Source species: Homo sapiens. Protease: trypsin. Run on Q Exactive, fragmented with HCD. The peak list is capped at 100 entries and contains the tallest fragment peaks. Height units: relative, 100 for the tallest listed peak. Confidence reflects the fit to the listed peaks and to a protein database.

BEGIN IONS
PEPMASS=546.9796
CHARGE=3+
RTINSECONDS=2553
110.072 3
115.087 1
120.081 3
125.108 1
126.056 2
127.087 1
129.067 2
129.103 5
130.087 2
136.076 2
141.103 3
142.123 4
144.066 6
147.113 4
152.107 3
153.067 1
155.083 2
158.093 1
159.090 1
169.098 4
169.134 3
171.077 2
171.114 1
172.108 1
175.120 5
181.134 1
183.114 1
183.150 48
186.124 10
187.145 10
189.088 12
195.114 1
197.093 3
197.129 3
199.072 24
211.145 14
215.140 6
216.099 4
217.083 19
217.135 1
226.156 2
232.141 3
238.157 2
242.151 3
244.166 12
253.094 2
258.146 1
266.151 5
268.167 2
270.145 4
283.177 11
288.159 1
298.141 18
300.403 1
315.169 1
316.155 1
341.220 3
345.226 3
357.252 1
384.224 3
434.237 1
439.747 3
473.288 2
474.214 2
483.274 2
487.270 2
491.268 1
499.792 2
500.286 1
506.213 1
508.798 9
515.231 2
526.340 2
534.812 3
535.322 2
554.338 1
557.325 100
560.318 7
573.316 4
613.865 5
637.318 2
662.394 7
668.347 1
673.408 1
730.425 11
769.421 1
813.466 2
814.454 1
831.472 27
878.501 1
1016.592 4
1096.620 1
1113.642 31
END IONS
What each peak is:
175.120	y1 +R
232.141	y2 +G
345.226	y3 +L
473.288	y4 +Q
560.318	y5 +S
673.408	y6 +L
730.425	y7 +G
831.472	y8 +T
1016.592	y9 +K[Carbamidomethyl]
508.798	y9²⁺
1113.642	y10 +P
557.325	y10²⁺
613.865	y11²⁺ +I
662.394	y12²⁺ +P
217.083	b2 +DT
316.155	b3 +V
158.093	y1-NH3
813.466	y8-H2O
499.792	y9-H2O²⁺
500.286	y9-NH3²⁺
1096.620	y10-NH3
199.072	b2-H2O
298.141	b3-H2O
189.088	a2
288.159	a3
169.134	int. VP-CO
171.114	int. GL
183.150	int. PI-CO
197.129	int. VP
211.145	int. PI
216.099	int. SQ
242.151	int. QL
258.146	int. GLS
283.177	int. PK[Carbamidomethyl]
384.224	int. PK[Carbamidomethyl]T
Proposed sequence: DTVPIPK[Carbamidomethyl]TGLSQLGR
Estimated confidence: probable, 90%
Modified residues: carbamidomethylation on K7
Calculated monoisotopic mass: 1637.9101 Da
Explained intensity: 71%
Cleavages seen: 13 of 14
Protein: Phosphoenolpyruvate carboxykinase, cytosolic [GTP] (PCK1, P35558)
Position in protein: 101-115
Organism: Homo sapiens
Stretches of unproven order: D1-T2